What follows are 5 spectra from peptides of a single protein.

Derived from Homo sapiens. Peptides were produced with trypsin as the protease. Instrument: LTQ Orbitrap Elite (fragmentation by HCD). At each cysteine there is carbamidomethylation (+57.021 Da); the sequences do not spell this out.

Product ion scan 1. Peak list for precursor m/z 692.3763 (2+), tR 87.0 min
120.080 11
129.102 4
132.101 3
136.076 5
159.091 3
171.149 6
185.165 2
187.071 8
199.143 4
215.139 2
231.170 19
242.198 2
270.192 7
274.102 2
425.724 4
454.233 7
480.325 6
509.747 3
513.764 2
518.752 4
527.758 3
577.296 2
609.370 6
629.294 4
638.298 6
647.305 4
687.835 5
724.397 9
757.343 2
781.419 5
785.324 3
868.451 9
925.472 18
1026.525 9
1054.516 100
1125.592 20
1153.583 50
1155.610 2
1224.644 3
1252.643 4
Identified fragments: 132.101 [y1] | 231.170 [y2] | 270.192 [b2] | 480.325 [b4] | 609.370 [b5] | 724.397 [b6] | 781.419 [b7] | 868.451 [b8] | 925.472 [b9] | 1054.516 [b10] | 527.758 [b10++] | 1153.583 [b11] | 577.296 [b11++] | 1252.643 [b12] | 425.724 [b8-H2O++] | 454.233 [b9-H2O++] | 518.752 [b10-H2O++] | 242.198 [a2] | 1026.525 [a10] | 1125.592 [a11] | 171.149 [int(VV-CO)] | 187.071 [int(GE)] | 199.143 [int(VV)] | 274.102 [int(SGE)]
Possible peptides: {"RIPIEDGSGEVVL": 0.99}

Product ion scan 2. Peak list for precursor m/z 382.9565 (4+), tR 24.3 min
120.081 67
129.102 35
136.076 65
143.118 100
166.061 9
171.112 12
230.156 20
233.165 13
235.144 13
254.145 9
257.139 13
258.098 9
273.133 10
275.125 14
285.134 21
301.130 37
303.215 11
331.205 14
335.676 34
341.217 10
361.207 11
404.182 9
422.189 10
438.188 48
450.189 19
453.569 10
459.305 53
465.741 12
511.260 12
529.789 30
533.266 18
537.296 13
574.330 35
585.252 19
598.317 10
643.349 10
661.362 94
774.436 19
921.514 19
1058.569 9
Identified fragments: 303.215 [y2] | 459.305 [y4] | 230.156 [y4++] | 574.330 [y5] | 661.362 [y6] | 774.436 [y7] | 921.514 [y8] | 1058.569 [y9] | 529.789 [y9++] | 598.317 [y10++] | 453.569 [y11+++] | 171.112 [b2] | 129.102 [y1-H2O] | 643.349 [y6-H2O] | 143.118 [a2] | 257.139 [int(HF-CO)] | 273.133 [int(YH-CO)] | 275.125 [int(HH)] | 285.134 [int(HF)] | 301.130 [int(YH)] | 438.188 [int(YHH)] | 585.252 [int(YHHF)] | 120.081 [imm F] | 136.076 [imm Y]
Possible peptides: {"AVYHHFISDGVRK": 0.99}

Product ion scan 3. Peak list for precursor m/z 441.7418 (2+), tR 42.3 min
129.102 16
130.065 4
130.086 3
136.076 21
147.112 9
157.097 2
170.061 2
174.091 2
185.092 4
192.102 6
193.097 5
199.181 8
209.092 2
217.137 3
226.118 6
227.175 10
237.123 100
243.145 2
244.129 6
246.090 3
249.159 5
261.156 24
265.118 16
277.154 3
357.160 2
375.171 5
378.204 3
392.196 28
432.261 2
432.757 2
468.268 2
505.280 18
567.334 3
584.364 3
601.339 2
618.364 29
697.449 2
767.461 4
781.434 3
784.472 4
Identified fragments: 147.112 [y1] | 261.156 [y2] | 392.196 [y3] | 505.280 [y4] | 618.364 [y5] | 781.434 [y6] | 265.118 [b2] | 378.204 [b3] | 129.102 [y1-H2O] | 130.086 [y1-NH3] | 243.145 [y2-H2O] | 244.129 [y2-NH3] | 375.171 [y3-NH3] | 601.339 [y5-NH3] | 237.123 [a2] | 199.181 [int(LI-CO)] | 227.175 [int(LI)] | 246.090 [int(MN)] | 249.159 [int(YL-CO)] | 277.154 [int(YL)] | 136.076 [imm Y]
Possible peptides: {"TYLIMNK": 0.99}

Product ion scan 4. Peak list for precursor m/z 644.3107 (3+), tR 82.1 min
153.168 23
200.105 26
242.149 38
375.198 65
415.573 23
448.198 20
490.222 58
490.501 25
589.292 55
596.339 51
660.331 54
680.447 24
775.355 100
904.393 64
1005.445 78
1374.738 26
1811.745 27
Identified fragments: 375.198 [y3] | 490.222 [y4] | 589.292 [y5] | 660.331 [y6] | 775.355 [y7] | 904.393 [y8] | 1005.445 [y9] | 242.149 [b2] | 596.339 [b6]
Possible peptides: {"LQGTPVAQMTEDAVDAER": 0.99}

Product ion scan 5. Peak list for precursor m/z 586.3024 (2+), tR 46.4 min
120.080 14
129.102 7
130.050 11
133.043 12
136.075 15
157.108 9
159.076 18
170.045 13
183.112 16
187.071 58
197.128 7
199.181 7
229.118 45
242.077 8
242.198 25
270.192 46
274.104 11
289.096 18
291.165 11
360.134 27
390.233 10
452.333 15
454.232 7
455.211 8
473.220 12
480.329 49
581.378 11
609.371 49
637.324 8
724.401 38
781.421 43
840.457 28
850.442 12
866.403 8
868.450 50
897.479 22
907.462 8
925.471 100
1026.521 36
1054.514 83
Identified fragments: 270.192 [b2] | 480.329 [b4] | 609.371 [b5] | 724.401 [b6] | 781.421 [b7] | 868.450 [b8] | 925.471 [b9] | 1054.514 [b10] | 229.118 [y2-H2O] | 850.442 [b8-H2O] | 907.462 [b9-H2O] | 454.232 [b9-H2O++] | 242.198 [a2] | 452.333 [a4] | 581.378 [a5] | 840.457 [a8] | 897.479 [a9] | 1026.521 [a10] | 159.076 [int(GE-CO)] | 187.071 [int(GE)] | 274.104 [int(SGE)] | 455.211 [int(PIED)]
Possible peptides: {"RIPIEDGSGEV": 0.99}

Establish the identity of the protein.
Complement C3 (C3, P01024).